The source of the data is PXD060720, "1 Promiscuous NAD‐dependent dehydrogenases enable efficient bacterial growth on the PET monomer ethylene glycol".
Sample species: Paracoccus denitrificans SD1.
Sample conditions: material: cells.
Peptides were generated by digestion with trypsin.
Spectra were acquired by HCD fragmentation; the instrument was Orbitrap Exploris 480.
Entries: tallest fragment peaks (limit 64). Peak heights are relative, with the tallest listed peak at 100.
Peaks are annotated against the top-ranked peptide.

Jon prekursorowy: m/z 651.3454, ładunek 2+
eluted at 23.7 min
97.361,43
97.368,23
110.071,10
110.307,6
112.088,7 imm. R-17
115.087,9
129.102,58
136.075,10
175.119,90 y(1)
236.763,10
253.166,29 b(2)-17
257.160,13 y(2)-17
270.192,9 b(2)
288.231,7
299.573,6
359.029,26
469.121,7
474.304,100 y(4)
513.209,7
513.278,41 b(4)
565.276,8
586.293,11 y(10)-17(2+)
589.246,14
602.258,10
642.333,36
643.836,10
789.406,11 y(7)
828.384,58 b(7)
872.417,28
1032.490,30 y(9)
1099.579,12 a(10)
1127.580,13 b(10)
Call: LRQDEADSLVR
Estimated confidence: 0.99
Mass error: +2.1 ppm
Explained intensity: 56%
Cleavages seen: 4 of 10
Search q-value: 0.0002
Source protein: Aldo/keto reductase (Pden_0108, A1AY81)
Taxon: Paracoccus denitrificans